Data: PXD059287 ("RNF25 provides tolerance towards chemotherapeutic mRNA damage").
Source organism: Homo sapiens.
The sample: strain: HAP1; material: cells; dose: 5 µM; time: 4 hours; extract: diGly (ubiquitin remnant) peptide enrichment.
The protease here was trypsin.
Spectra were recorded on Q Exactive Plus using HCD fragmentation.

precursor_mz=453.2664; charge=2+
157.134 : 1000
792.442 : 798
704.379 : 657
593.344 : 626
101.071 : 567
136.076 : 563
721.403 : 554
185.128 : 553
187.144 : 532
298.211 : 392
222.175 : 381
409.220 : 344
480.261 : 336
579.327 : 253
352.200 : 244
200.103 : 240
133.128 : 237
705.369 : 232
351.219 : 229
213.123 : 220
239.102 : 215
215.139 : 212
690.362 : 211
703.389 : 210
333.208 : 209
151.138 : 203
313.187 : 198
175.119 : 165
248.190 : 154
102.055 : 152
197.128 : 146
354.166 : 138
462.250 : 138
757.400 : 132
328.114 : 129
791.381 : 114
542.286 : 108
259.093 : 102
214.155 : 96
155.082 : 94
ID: LAQLEEAK[Label:2H(4)] (confident)
PTMs: a SILAC label on K8 | Calculated mass: 904.5168 Da | Precursor error: +1.6 ppm | From protein: ATP synthase peripheral stalk subunit b, mitochondrial (ATP5PB, P24539) | Residues: 132-139 | Species: Homo sapiens
Identified fragments: {"101.071": "Imm-Q", "102.055": "Imm-E", "133.128": "y1-H2O", "151.138": "y1", "157.134": "a2", "185.128": "b2", "200.103": "int. AQ", "222.175": "y2", "259.093": "int. EE", "313.187": "b3", "333.208": "y3-H2O", "351.219": "y3", "352.200": "y6-H2O 2+", "462.250": "y4-H2O", "480.261": "y4", "593.344": "y5", "703.389": "y6-H2O", "704.379": "y6-NH3", "721.403": "y6", "792.442": "y7"}